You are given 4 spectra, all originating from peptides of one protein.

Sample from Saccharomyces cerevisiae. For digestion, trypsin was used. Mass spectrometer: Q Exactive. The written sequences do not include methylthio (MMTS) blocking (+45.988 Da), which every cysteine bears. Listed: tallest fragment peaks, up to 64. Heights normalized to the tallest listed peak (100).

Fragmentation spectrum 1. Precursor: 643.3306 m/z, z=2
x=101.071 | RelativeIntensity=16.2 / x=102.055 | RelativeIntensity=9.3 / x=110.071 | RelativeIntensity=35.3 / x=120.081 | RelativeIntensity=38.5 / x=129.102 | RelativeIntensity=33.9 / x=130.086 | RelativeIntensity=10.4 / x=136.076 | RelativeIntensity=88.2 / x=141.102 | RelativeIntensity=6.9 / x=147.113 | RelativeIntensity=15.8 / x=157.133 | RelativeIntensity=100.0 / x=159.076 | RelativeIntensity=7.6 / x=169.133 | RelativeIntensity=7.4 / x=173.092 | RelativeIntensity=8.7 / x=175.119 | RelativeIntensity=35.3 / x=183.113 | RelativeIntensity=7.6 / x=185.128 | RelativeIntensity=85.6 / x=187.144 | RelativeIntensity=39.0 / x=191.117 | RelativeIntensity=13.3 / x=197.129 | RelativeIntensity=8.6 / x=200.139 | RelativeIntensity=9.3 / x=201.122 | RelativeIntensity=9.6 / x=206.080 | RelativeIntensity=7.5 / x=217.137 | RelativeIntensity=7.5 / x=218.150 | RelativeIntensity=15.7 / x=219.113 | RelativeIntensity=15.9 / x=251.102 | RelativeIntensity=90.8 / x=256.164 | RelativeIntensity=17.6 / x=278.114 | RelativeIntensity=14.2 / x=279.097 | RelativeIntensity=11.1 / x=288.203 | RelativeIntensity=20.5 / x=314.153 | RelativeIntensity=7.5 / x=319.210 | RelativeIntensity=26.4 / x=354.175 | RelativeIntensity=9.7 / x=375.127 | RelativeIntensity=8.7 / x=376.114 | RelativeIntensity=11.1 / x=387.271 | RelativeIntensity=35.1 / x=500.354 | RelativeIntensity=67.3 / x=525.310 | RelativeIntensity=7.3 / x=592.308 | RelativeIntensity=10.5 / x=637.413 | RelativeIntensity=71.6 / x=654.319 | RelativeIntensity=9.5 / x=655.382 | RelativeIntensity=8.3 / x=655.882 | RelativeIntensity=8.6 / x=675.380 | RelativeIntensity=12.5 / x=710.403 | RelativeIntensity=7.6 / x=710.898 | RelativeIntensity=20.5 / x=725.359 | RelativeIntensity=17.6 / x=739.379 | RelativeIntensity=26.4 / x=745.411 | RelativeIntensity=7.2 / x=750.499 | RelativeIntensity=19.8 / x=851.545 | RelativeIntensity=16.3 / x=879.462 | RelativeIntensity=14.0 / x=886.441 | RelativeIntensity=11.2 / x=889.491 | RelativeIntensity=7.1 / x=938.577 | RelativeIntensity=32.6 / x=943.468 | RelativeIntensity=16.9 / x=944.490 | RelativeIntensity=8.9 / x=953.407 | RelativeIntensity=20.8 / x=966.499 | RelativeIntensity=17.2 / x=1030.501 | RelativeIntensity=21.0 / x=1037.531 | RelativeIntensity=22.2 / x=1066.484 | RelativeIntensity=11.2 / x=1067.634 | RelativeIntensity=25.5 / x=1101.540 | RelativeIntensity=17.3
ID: ALASGFFM(ox)QVAK, probability 90%
Fragment matches:
ion	m/z
a2	157.133
b2	185.128
imm. F	120.081
y1-H2O	129.102
y6	739.379
y9	1030.501
b3	256.164
y10	1101.540
y9-CH4SO	966.499
y8	943.468
imm. Q	101.071
y1	147.113
y2	218.150
y6-CH4SO	675.380
y7	886.441
y5	592.308
y1-NH3	130.086
y2-NH3	201.122
y2-H2O	200.139

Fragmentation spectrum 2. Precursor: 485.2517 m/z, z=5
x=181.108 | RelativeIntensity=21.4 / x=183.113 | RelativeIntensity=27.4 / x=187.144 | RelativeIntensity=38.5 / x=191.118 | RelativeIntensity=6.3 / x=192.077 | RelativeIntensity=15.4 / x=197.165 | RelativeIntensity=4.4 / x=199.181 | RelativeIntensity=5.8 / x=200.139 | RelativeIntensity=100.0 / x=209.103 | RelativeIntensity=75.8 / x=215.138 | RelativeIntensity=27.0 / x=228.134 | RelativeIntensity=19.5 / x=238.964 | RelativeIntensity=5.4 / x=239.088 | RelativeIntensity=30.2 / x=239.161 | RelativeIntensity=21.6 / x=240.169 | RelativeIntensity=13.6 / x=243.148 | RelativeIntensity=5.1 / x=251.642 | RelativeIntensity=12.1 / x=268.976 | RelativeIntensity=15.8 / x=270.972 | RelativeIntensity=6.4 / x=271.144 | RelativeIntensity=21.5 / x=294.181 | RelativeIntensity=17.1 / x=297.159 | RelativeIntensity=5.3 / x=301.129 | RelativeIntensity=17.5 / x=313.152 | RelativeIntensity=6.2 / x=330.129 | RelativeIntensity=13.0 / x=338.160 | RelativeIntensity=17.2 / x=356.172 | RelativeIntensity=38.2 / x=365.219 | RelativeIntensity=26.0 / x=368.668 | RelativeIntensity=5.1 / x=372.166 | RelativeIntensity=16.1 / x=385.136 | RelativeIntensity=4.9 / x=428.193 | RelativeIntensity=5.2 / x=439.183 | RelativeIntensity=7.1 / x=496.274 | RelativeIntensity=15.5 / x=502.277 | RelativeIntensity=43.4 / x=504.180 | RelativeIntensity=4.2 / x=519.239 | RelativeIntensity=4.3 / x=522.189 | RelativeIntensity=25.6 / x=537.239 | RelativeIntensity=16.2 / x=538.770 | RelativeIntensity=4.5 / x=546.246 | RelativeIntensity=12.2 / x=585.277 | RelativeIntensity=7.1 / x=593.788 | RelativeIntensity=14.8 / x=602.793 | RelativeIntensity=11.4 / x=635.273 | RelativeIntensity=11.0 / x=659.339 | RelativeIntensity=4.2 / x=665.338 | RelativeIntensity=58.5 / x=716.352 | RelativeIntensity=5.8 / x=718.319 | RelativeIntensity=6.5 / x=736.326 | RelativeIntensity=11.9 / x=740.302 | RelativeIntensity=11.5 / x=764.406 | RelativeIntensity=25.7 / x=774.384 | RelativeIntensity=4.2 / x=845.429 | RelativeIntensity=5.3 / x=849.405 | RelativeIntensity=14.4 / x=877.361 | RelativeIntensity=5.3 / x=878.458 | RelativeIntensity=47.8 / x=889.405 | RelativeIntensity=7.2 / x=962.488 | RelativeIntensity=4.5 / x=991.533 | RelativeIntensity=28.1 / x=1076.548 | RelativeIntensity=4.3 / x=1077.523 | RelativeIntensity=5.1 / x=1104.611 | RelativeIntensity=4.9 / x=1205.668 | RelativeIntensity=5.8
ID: NIFAHPDGDHITLLNVYHAFK, probability 99%
Fragment matches:
ion	m/z
a2	200.139
int(AH)	209.103
y5	665.338
y7	878.458
y4	502.277
int(IT-CO)	187.144
int(FAH)	356.172
y8	991.533
y3^2+	183.113
int(IT)	215.138
y3	365.219
y6	764.406
int(AH-CO)	181.108
b2	228.134
int(YH)	301.129
y2	294.181
int(YHA)	372.166
y8^2+	496.274
y4^2+	251.642
int(PDGDHI)	635.273
y10	1205.668
b13^2+	716.352
int(PDGD)	385.136
y9	1104.611

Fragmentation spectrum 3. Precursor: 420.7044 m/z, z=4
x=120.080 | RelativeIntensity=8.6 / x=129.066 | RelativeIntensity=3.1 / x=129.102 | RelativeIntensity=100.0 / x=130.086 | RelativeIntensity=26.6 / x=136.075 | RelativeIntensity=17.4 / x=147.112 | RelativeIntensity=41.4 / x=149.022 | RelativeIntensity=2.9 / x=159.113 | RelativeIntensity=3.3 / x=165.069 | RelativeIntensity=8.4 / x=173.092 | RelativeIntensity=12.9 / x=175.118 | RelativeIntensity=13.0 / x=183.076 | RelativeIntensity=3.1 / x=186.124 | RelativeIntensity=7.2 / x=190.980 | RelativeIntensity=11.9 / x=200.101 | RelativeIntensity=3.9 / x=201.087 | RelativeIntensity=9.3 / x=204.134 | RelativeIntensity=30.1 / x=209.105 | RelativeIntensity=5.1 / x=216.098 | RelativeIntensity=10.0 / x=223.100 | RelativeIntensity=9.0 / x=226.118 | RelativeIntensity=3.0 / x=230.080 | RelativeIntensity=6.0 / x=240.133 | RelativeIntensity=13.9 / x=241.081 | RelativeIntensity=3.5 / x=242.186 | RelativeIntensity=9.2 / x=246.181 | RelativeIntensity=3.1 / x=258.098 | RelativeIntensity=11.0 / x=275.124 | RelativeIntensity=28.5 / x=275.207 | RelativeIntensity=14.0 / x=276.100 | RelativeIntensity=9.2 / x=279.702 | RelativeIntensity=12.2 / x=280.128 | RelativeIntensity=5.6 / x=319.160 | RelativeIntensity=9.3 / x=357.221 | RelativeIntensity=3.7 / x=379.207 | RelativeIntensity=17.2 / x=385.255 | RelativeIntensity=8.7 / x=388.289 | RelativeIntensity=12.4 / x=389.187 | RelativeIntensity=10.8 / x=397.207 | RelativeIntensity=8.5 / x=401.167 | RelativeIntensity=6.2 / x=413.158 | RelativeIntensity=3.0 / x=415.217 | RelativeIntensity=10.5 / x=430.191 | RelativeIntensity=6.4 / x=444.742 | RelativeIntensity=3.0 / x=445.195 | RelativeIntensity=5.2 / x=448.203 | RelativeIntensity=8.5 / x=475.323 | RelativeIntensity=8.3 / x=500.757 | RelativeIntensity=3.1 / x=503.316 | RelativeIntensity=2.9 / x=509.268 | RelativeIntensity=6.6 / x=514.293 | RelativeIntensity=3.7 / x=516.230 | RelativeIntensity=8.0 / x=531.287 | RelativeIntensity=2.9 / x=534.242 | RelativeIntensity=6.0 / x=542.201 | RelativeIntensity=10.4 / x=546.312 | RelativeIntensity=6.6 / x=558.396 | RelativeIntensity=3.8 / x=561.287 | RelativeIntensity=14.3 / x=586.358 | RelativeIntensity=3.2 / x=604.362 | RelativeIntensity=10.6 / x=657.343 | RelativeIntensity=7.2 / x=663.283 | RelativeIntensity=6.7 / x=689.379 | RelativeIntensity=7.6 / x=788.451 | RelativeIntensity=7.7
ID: HHTSAEEAQKLEDGK, probability 99%
Fragment matches:
ion	m/z
y1-H2O	129.102
y1	147.112
y2	204.134
b2	275.124
y1-NH3	130.086
y5	561.287
y3	319.160
b4-H2O^2+	223.100
y4	448.203
b5-H2O	516.230
y6	689.379
y2-H2O	186.124
b6	663.283
y4-H2O	430.191
int(AEEA)	401.167
b5	534.242
b4-H2O	445.195
y8^2+	444.742

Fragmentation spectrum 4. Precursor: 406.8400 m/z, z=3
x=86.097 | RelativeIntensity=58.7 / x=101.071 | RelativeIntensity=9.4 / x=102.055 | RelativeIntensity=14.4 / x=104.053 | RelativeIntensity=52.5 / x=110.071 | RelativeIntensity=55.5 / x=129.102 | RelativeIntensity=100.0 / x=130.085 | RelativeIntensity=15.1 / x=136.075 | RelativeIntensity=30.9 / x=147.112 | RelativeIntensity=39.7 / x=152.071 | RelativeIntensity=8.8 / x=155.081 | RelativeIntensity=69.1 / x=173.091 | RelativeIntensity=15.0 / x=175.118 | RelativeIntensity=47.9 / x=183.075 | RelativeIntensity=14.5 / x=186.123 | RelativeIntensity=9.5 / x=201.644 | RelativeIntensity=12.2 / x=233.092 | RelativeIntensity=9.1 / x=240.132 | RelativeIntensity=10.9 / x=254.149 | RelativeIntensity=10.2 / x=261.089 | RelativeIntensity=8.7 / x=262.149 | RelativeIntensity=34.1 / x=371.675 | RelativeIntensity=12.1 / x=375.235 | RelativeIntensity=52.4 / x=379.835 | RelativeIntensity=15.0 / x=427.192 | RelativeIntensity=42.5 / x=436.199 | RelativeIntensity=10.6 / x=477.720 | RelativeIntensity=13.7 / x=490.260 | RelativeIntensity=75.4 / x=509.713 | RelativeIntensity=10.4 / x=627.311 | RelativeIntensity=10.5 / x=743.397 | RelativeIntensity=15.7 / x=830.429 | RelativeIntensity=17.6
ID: EAM(ox)EDHDLSR, probability 99%
Fragment matches:
ion	m/z
y4	490.260
imm. L/I	86.097
imm. H	110.071
imm. M	104.053
y3	375.235
y1	175.118
y7-H2O^2+	427.192
y2	262.149
a2	173.091
b2-H2O	183.075
a1	102.055
y6^2+	371.675
y7^2+	436.199
y5	627.311
y8^2+	509.713

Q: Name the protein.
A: Pre-mRNA-splicing factor ATP-dependent RNA helicase PRP43 (PRP43, P53131).

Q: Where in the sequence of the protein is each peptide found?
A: HHTSAEEAQKLEDGK (56-70), EAMEDHDLSR (199-208), NIFAHPDGDHITLLNVYHAFK (570-590), ALASGFFMQVAK (651-662).

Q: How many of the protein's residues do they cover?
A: Of 767 residues, they cover 58 (8%).